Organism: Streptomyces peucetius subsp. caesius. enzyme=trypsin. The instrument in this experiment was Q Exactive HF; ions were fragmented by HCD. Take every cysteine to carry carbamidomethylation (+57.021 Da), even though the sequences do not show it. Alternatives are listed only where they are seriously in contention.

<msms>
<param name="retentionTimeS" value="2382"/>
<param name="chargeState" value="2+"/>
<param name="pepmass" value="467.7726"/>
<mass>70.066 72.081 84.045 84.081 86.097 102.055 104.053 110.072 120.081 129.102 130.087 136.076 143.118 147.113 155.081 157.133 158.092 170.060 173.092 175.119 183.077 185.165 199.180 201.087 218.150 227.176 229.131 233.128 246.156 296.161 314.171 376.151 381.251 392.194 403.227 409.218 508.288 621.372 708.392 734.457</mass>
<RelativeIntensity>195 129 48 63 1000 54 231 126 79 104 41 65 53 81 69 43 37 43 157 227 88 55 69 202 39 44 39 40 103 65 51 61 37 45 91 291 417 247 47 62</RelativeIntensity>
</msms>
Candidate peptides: {"EALLVYAR": 0.99}
Modifications: none
Molecular formula: C43H71N11O12
Intensity explained: 70%
Cleavages seen: 6 of 7
Protein match: Helix-turn-helix domain-containing protein (OGH68_10875, A0ABY6I4N4)
Protein positions: 126-133
Organism: Streptomyces peucetius
Residues the ladder does not order: E1-A2
What each peak is: imm. V at 72.081, imm. E-H2O at 84.045, imm. L/I at 86.097, a1 at 102.055, imm. Y at 136.076, y1-NH3 at 158.092, a2 at 173.092, y1 at 175.119, b2-H2O at 183.077, internal-LL-CO at 199.180, b2 at 201.087, internal-LL at 227.176, y2-NH3 at 229.131, y2 at 246.156, b3-H2O at 296.161, b3 at 314.171, y3-NH3 at 392.194, y3 at 409.218, y4 at 508.288, y5 at 621.372, y6 at 734.457